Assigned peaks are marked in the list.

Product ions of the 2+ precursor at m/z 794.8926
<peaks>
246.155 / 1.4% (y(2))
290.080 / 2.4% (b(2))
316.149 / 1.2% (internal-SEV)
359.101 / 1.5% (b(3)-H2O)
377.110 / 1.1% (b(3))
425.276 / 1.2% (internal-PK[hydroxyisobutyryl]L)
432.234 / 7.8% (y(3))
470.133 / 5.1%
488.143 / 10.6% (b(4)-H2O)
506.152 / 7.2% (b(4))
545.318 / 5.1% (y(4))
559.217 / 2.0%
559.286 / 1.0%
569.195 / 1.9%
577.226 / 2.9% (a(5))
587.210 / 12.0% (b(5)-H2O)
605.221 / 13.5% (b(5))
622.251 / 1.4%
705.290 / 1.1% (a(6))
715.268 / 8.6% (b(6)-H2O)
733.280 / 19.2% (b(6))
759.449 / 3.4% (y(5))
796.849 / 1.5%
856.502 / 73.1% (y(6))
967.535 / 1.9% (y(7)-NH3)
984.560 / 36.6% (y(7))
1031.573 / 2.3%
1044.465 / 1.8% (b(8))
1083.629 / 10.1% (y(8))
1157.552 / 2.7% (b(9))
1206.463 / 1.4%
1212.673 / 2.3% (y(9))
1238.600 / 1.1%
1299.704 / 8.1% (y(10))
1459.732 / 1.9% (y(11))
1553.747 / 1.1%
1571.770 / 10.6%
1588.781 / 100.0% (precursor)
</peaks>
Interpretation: EC[Carbamidomethyl]SEVQPK[hydroxyisobutyryl]LWAR
Reliability: strong
Mods: carbamidomethylation on C2 and hydroxyisobutyrylation on K8
Elemental formula: C69H109N19O22S
Calculated monoisotopic mass: 1587.7715 Da
Precursor mass error: -0.6 ppm
Cleavages seen: 10 of 11
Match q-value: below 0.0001
Protein's organism: Mus musculus
Residues the ladder does not order: A11-R12

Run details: In terms of species, the sample is from Mus musculus. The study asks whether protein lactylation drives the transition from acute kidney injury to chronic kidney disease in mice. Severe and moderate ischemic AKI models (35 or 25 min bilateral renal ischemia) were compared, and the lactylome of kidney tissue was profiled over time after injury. Conditions of this sample: material: kidney. Peptides were generated by digestion with trypsin. MS instrument: timsTOF Pro. Processing: isotope clusters collapsed and converted to charge 1; other peaks left as measured.